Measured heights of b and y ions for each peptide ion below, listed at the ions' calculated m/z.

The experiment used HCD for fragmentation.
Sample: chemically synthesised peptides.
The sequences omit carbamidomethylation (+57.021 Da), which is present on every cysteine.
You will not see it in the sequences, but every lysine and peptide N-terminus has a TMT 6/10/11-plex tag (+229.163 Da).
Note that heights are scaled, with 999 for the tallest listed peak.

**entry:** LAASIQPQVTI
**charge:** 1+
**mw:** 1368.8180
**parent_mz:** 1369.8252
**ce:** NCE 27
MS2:
#1 {343.254, 20} (b1)
#2 {414.291, 40} (b2)
#3 {485.328, 70} (b3)
#4 {557.329, 110} (y5)
#5 {572.361, 100} (b4)
#6 {685.445, 220} (b5)
#7 {813.503, 999} (b6)
#8 {910.556, 10} (b7)
#9 {1038.615, 90} (b8)
#10 {1137.683, 200} (b9)
#11 {1238.731, 90} (b10)

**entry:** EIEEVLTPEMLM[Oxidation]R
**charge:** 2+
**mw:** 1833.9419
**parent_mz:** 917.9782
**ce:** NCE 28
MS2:
#1 {175.119, 333} (y1)
#2 {359.213, 999} (b1)
#3 {472.297, 666} (b2)
#4 {601.339, 666} (b3)
#5 {730.382, 666} (b4)
#6 {829.450, 666} (b5)
#7 {942.535, 666} (b6)
#8 {1043.582, 666} (b7)

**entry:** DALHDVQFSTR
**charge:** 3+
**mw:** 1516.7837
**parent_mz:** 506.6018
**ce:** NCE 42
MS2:
#1 {175.119, 190} (y1)
#2 {276.167, 50} (y2)
#3 {333.692, 230} (b4++)
#4 {345.197, 280} (b1)
#5 {363.199, 90} (y3)
#6 {391.206, 529} (b5++)
#7 {416.234, 819} (b2)
#8 {440.740, 30} (b6++)
#9 {495.244, 20} (y8++)
#10 {504.769, 10} (b7++)
#11 {510.267, 180} (y4)
#12 {529.318, 999} (b3)
#13 {638.326, 170} (y5)
#14 {666.377, 20} (b4)
#15 {737.394, 160} (y6)
#16 {781.404, 50} (b5)
#17 {852.421, 150} (y7)
#18 {989.480, 10} (y8)

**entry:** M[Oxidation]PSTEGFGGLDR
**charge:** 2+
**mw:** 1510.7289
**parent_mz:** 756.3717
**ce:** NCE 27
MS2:
#1 {175.119, 809} (y1)
#2 {290.146, 20} (y2)
#3 {377.206, 999} (b1)
#4 {460.251, 30} (y4)
#5 {517.273, 50} (y5)
#6 {561.290, 30} (b3)
#7 {568.273, 50} (y11++)
#8 {662.338, 30} (b4)
#9 {664.341, 20} (y6)
#10 {721.363, 340} (y7)
#11 {791.381, 120} (b5)
#12 {848.402, 30} (b6)
#13 {850.405, 50} (y8)
#14 {951.453, 40} (y9)
#15 {995.471, 40} (b7)
#16 {1038.485, 20} (y10)
#17 {1052.492, 20} (b8)
#18 {1109.513, 40} (b9)
#19 {1135.538, 619} (y11)
#20 {1337.625, 110} (b11)

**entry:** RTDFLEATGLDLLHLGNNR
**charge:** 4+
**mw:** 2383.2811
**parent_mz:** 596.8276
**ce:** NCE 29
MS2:
#1 {175.119, 60} (y1)
#2 {301.677, 280} (b3++)
#3 {355.688, 420} (y6++)
#4 {375.211, 40} (b4++)
#5 {412.230, 50} (y7++)
#6 {431.753, 30} (b5++)
#7 {460.226, 400} (y4)
#8 {468.772, 110} (y8++)
#9 {496.274, 80} (b6++)
#10 {526.286, 30} (y9++)
#11 {531.793, 40} (b7++)
#12 {573.310, 480} (y5)
#13 {582.317, 70} (b8++)
#14 {582.828, 60} (y10++)
#15 {602.346, 40} (b3)
#16 {604.667, 150} (b14+++)
#17 {610.827, 140} (b9++)
#18 {611.339, 90} (y11++)
#19 {642.361, 50} (b15+++)
#20 {661.862, 30} (y12++)
#21 {667.369, 80} (b10++)
#22 {697.381, 40} (y13++)
#23 {699.383, 20} (b17+++)
#24 {710.369, 390} (y6)
#25 {724.883, 999} (b11++)
#26 {749.414, 20} (b4)
#27 {761.902, 20} (y14++)
#28 {781.425, 480} (b12++)
#29 {818.444, 10} (y15++)
#30 {823.453, 90} (y7)
#31 {837.967, 310} (b13++)
#32 {891.979, 50} (y16++)
#33 {936.537, 30} (y8)
#34 {1051.564, 20} (y9)
#35 {1448.758, 30} (b11)

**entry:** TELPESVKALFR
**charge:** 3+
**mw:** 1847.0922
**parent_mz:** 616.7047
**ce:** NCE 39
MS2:
#1 {175.119, 999} (y1)
#2 {322.187, 100} (y2)
#3 {331.218, 250} (b1)
#4 {435.271, 50} (y3)
#5 {460.260, 799} (b2)
#6 {481.821, 50} (y6++)
#7 {506.309, 150} (y4)
#8 {525.337, 649} (y7++)
#9 {573.345, 949} (b3)
#10 {638.385, 799} (y9++)
#11 {671.903, 350} (b8++)
#12 {694.927, 350} (y10++)
#13 {707.421, 450} (b9++)
#14 {759.448, 200} (y11++)
#15 {763.963, 350} (b10++)
#16 {799.440, 200} (b5)
#17 {837.498, 300} (b11++)
#18 {863.566, 50} (y5)
#19 {886.472, 100} (b6)
#20 {1275.762, 150} (y9)

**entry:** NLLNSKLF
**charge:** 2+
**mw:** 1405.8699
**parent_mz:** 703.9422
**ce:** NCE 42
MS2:
#1 {279.170, 20} (y2)
#2 {344.213, 999} (b1)
#3 {457.297, 659} (b2)
#4 {564.861, 230} (b6++)
#5 {570.381, 390} (b3)
#6 {621.403, 50} (b7++)
#7 {636.428, 120} (y3)
#8 {684.424, 280} (b4)
#9 {723.460, 150} (y4)
#10 {771.456, 150} (b5)
#11 {837.503, 200} (y5)
#12 {950.587, 110} (y6)
#13 {1063.671, 60} (y7)

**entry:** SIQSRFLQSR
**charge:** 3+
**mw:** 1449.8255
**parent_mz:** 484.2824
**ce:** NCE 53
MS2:
#1 {175.119, 539} (y1)
#2 {262.151, 200} (y2)
#3 {317.202, 999} (b1)
#4 {390.210, 180} (y3)
#5 {401.243, 280} (b5++)
#6 {430.286, 539} (b2)
#7 {474.777, 30} (b6++)
#8 {503.294, 210} (y4)
#9 {558.345, 260} (b3)
#10 {645.377, 100} (b4)
#11 {650.362, 180} (y5)